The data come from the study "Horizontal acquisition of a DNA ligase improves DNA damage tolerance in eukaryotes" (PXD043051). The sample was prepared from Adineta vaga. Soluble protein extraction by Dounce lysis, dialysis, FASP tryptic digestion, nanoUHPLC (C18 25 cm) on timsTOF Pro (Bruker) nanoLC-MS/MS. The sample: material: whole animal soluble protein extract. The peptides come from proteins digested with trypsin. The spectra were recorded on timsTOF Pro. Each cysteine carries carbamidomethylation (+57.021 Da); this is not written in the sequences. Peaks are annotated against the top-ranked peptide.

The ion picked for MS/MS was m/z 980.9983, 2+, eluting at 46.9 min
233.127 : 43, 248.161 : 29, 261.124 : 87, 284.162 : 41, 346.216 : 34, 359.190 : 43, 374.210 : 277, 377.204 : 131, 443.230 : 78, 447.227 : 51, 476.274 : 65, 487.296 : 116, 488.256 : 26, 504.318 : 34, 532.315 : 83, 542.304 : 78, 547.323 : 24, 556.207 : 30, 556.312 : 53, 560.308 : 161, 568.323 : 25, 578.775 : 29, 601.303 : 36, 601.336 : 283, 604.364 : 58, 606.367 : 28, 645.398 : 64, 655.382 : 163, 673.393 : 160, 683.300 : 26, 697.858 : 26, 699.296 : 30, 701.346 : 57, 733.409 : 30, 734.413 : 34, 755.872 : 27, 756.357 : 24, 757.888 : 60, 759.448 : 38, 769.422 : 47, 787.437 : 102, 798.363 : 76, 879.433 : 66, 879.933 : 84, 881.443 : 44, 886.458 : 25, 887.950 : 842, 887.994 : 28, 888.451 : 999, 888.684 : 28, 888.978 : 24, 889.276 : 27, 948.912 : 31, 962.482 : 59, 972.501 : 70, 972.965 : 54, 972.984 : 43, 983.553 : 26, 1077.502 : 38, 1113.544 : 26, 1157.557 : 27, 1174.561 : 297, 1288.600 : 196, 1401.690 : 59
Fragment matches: 248.16 -> y2; 377.20 -> y3; 476.27 -> y4; 604.36 -> y5; 733.41 -> y6; 962.48 -> y8; 1077.50 -> y9; 1174.56 -> y10; 1288.60 -> y11; 1401.69 -> y12; 701.35 -> y12^2+; 757.89 -> y13^2+; 887.95 -> y15^2+; 284.16 -> b3; 447.23 -> b4; 560.31 -> b5; 673.39 -> b6; 787.44 -> b7; 359.19 -> y3-H2O; 578.78 -> y10-H2O^2+; 879.43 -> y15-NH3^2+; 542.30 -> b5-H2O; 655.38 -> b6-H2O; 769.42 -> b7-H2O; 532.32 -> a5; 645.40 -> a6; 233.13 -> int. PY-CO; 261.12 -> int. PY; 374.21 -> int. PYL; 487.30 -> int. PYLL; 601.34 -> int. PYLLN; 699.30 -> int. PDNDEK; 879.93 -> y15-NH3^2+ iso1; 888.45 -> y15^2+ iso1
Rank 1: SVPYLLNPDNDEKVETK, leaning, 75%
Observed mass: 1959.982 Da